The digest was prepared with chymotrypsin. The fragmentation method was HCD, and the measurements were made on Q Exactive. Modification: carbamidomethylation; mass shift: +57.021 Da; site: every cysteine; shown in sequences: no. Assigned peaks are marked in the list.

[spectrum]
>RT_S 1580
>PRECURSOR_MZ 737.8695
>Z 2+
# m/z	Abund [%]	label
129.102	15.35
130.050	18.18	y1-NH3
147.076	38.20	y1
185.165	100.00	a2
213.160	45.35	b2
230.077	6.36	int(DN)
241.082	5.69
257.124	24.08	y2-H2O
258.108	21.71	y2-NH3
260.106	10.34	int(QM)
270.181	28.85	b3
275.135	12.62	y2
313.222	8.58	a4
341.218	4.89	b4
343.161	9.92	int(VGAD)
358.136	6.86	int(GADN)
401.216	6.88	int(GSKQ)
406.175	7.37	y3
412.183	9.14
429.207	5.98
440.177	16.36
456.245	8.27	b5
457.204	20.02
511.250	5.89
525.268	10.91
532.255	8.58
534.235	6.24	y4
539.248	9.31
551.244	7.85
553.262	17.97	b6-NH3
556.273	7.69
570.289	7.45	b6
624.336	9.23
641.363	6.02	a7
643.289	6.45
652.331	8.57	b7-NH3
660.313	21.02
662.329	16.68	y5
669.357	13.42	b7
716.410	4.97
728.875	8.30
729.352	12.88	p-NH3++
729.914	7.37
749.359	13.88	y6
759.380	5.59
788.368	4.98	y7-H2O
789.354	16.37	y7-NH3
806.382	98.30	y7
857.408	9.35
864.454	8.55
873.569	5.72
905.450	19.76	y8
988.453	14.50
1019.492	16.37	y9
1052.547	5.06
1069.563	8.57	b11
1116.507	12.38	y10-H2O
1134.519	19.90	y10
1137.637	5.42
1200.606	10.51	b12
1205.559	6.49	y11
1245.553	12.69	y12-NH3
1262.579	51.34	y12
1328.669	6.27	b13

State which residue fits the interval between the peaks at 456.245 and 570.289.
Measured gap 114.044 versus residue mass 114.043: a match to asparagine (N).

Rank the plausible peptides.
IVGADNVGSKQMQQ
Confidence: very high

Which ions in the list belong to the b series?
b2, b3, b4, b5, b6, b7, b11, b12 and b13.

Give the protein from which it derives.
Putative ribosomal protein uL10-like (RPLP0P6, Q8NHW5), residues 29 to 42 (other genes whose proteins hold it: 1).

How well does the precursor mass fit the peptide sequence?
With a calculated m/z of 737.8696, the error comes to -0.1 ppm.

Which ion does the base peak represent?
Peak at m/z 185.165, assigned a2: the first 2 residues (IV), charge 1+, minus CO.